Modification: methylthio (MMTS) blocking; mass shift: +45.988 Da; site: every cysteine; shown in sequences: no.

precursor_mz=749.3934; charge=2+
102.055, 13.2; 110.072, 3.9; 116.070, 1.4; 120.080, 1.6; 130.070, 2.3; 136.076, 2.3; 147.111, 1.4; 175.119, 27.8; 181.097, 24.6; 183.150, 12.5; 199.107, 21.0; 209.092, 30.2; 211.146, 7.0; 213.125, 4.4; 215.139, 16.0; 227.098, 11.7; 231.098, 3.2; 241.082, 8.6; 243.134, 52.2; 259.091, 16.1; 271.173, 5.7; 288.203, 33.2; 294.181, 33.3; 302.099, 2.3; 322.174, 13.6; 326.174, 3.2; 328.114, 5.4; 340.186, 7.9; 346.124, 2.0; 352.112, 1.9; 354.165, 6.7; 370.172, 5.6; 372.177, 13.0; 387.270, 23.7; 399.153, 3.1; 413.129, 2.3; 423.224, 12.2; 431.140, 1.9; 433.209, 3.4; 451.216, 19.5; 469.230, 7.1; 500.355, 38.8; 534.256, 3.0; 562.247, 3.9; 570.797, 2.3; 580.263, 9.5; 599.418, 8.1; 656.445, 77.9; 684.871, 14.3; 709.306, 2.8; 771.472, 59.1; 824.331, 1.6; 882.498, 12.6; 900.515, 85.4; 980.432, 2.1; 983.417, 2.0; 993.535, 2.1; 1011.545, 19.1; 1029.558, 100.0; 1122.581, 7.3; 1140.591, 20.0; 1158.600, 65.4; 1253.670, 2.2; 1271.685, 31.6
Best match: EPLEEEDGVLVLR (prob. 99%)
Modified residues: none; Molecular formula: C65H108N16O24; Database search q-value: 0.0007; Source protein: Protein disulfide-isomerase (P4HB, P09102); Residues: 23-35; Taxon: Gallus gallus; Observed mass: 1496.772 Da; Termini: one end was not made by the enzyme; Stretches of unproven order: none
Assignments: 1029.56 y9; 900.52 y8; 656.45 y6; 1158.60 y10; 771.47 y7; 243.13 int. LE; 500.36 y4; 288.20 y2; 1271.69 y11; 209.09 b2-H2O; 175.12 y1; 387.27 y3; 199.11 a2; 1140.59 y10-H2O; 451.22 b4-H2O; 1011.55 y9-H2O; 259.09 int. EE; 215.14 int. LE-CO; 684.87 y12^2; 322.17 b3-H2O; 102.06 a1; 372.18 int. LEE; 882.50 y8-H2O; 183.15 int. PL-CO; 580.26 b5-H2O; 241.08 int. EE-H2O; 599.42 y5; 340.19 b3; 469.23 b4; 211.15 int. PL; 354.17 int. LEE-H2O; 271.17 y2-NH3; 231.10 int. EE-CO; 709.31 b6-H2O; 302.10 int. EDG; 570.80 y10-H2O^2; 1253.67 y11-H2O; 431.14 int. EEDG; 824.33 b7-H2O

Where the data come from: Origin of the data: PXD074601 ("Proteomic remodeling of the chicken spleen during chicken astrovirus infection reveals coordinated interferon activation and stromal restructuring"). Taxonomy: Gallus gallus. The sample: strain: specific-pathogen-free White Leghorn; material: spleen; time: 4 days post-infection. The enzyme used for digestion was trypsin. MS used: Q Exactive.